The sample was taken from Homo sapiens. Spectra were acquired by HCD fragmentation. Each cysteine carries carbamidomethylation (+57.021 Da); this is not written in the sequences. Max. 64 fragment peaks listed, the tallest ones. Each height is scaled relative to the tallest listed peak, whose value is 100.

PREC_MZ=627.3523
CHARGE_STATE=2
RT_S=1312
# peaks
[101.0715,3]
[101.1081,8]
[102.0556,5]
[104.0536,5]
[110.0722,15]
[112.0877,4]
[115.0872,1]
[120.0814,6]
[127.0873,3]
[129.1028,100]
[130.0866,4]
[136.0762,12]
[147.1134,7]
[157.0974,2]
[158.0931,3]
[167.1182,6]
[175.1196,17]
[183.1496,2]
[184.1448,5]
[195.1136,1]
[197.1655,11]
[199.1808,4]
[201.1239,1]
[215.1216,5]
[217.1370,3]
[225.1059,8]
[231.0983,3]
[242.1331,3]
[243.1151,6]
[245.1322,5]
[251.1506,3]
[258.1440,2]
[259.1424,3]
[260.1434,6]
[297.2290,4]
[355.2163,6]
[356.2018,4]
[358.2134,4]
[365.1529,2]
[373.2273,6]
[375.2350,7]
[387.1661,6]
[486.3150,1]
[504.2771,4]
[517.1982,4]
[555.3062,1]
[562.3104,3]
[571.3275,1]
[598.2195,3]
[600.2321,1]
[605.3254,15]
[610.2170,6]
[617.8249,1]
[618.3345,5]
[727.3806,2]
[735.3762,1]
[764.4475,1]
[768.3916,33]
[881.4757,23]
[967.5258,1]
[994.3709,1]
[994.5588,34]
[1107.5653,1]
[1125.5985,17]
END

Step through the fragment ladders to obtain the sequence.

Precursor neutral mass is 1252.690 Da (m/z 627.3523, charge state 2+).

The y-ion series, read from the C-terminus, with a start of 19.018 (water plus a proton):
y1 175.1196: +156.1018 = R
y3 375.2350: +200.1154 = a gap (could be L/I + S, or T + V, in either order)
y4 504.2771: +129.0421 = E
y5 605.3254: +101.0483 = T
y6 768.3916: +163.0662 = Y
y7 881.4757: +113.0841 = L/I
y8 994.5588: +113.0831 = L/I
y9 1125.5985: +131.0397 = M
Remainder from the last y ion to MH+: 128.10 = K

Reading the b ions from the N-terminus, with a proton (1.007) as the start:
b2 260.1434: +259.1361 = a gap (could be K + M, in either order)
b3 373.2273: +113.0839 = L/I
b4 486.3150: +113.0877 = L/I

These steps get as far as KMLLYTE[gap 200.1154]R, leaving the gaps open. Mass does not tell L from I, so L stands for either.

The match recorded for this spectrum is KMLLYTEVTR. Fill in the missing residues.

VT accounts for the 200.1154 gap (calc. 200.116).
Total: 1252.685 Da calculated, 1252.690 Da from the precursor.

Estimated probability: 0.99
Explained peaks: 101.1081 is a1; 102.0556 is E immonium; 104.0536 is M immonium; 112.0877 is R-NH3 immonium; 136.0762 is Y immonium; 158.0931 is y1-NH3; 175.1196 is y1; 201.1239 is int(VT); 217.1370 is int(ML-CO); 231.0983 is int(TE); 242.1331 is b2-H2O; 243.1151 is b2-NH3; 245.1322 is int(ML); 259.1424 is y2-NH3; 260.1434 is b2; 355.2163 is b3-H2O; 356.2018 is b3-NH3; 358.2134 is y3-NH3; 373.2273 is b3; 375.2350 is y3; 486.3150 is b4; 504.2771 is y4; 605.3254 is y5; 768.3916 is y6; 881.4757 is y7; 994.5588 is y8; 1125.5985 is y9